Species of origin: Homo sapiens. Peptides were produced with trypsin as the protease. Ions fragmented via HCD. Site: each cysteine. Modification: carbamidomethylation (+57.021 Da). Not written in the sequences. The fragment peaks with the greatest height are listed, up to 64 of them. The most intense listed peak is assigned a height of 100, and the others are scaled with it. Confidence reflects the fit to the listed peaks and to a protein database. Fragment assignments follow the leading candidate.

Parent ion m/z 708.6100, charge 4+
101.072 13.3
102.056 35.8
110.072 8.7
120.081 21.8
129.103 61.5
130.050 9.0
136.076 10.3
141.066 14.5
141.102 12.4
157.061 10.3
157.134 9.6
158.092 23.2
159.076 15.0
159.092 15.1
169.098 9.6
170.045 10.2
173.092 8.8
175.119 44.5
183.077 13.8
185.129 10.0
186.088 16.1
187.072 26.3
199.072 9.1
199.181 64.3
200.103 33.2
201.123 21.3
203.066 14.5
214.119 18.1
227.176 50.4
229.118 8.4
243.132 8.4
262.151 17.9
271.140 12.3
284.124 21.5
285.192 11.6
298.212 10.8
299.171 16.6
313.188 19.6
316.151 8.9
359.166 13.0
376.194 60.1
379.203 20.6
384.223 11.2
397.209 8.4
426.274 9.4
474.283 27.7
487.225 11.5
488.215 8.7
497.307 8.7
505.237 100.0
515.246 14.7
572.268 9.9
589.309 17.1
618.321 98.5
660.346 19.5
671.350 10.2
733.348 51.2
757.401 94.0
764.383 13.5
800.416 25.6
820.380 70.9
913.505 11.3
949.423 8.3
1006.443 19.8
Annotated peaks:
* 175.12 = y1 +R
* 262.15 = y2 +S
* 376.19 = y3 +N
* 505.24 = y4 +E
* 618.32 = y5 +L
* 733.35 = y6 +D
* 820.38 = y7 +S
* 949.42 = y8 +E
* 1006.44 = y9 +G
* 227.18 = b2 +IL
* 298.21 = b3 +A
* 426.27 = b4 +Q
* 497.31 = b5 +A
* 800.42 = b8 +TSD
* 913.51 = b9 +L
* 158.09 = y1-NH3
* 359.17 = y3-NH3
* 487.23 = y4-H2O
* 488.22 = y4-NH3
* 199.18 = a2
* 157.13 = internal-LA-CO
* 159.08 = internal-AD-CO
* 173.09 = internal-AT
* 185.13 = internal-LA
* 186.09 = internal-NA
* 187.07 = internal-AD
* 200.10 = internal-AQ
* 201.12 = internal-DL-CO
* 203.07 = internal-SD
* 214.12 = internal-VN
* 229.12 = internal-DL
* 243.13 = internal-LE
* 271.14 = internal-AQA
* 299.17 = internal-NAI
* 313.19 = internal-LAQ
* 316.15 = internal-SDL
* 384.22 = internal-LAQA
* 101.07 = immonium Q
* 102.06 = immonium E
Proposed sequence: ILAQATSDLVNAIKADAEGESDLENSR with an M+1 precursor, good, 90%
Formula: C117H196N34O47
Calculated mass: 2829.3992 Da
Cleavages seen: 15 of 26
Species: Homo sapiens